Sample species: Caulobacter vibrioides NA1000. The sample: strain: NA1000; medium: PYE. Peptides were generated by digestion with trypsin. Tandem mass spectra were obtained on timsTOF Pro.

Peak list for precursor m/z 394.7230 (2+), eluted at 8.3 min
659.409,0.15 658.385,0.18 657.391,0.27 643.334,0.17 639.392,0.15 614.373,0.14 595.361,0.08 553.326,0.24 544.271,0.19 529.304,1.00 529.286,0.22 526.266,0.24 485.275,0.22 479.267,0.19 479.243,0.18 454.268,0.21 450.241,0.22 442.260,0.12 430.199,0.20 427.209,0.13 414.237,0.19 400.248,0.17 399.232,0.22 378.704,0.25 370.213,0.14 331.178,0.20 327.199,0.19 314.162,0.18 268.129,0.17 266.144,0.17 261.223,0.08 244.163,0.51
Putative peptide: MKSPTPK [0.90]
Mods: none
Molecular formula: C34H61N9O10S
Monoisotopic mass: 787.4262 Da
Precursor mass error: +6.6 ppm
Explained intensity: 37%
Bond coverage: 4 of 6
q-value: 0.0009
Protein match: Bifunctional protein GlmU (glmU, B8GYT1)
Taxon: Caulobacter vibrioides
Neutral mass: 787.431 Da
Residues whose order the peaks leave open: P4-T5, P6-K7
Identified fragments: 244.16 [y2], 442.26 [y4], 529.30 [y5], 657.39 [y6], 327.20 [y3-H2O], 639.39 [y6-H2O], 427.21 [b4-NH3], 414.24 [int(KSPT)]